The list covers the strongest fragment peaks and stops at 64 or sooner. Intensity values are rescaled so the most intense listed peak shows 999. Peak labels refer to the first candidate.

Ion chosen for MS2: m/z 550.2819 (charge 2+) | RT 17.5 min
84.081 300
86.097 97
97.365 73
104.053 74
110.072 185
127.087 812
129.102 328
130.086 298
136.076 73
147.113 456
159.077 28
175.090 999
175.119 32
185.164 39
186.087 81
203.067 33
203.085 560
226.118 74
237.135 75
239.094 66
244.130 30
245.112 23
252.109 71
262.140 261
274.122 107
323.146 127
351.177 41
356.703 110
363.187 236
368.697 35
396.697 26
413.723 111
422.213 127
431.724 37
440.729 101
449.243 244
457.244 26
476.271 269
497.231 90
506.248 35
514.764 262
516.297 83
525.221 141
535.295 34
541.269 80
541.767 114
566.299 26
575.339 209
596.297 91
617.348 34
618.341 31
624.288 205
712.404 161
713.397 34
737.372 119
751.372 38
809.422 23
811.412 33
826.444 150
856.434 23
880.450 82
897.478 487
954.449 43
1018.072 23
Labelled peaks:
147.113 y1 +K
262.140 y2 +D
363.187 y3 +T
476.271 y4 +L
575.339 y5 +V
712.404 y6 +H
356.703 y6²⁺
826.444 y7 +N
413.723 y7²⁺
897.478 y8 +A
449.243 y8²⁺
514.764 y9²⁺ +M
203.085 b2 +AM
274.122 b3 +A
525.221 b5 +NH
624.288 b6 +V
737.372 b7 +L
129.102 y1-H2O
130.086 y1-NH3
244.130 y2-H2O
245.112 y2-NH3
809.422 y7-NH3
880.450 y8-NH3
440.729 y8-NH3²⁺
506.248 y9-NH3²⁺
175.090 a2
497.231 a5
596.297 a6
541.269 parent-H2O²⁺
541.767 parent-NH3²⁺
186.087 internal-AN
237.135 internal-HV
252.109 internal-NH
323.146 internal-ANH
351.177 internal-NHV
422.213 internal-ANHV
84.081 K-NH3 immonium
86.097 L/I immonium
104.053 M immonium
110.072 H immonium
ID: AMANHVLTDK
How sure: confident, 99%
Alternative assignments: -
Calculated monoisotopic mass: 1098.5492 Da
Organism: Paracoccus denitrificans
Measured neutral mass: 1098.549 Da
Residues the ladder does not order: none

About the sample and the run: Sample source (organism): Paracoccus denitrificans SD1. Proteins were proteolysed with trypsin. Mass spectrometer: Orbitrap Exploris 480. Fragmentation method: HCD.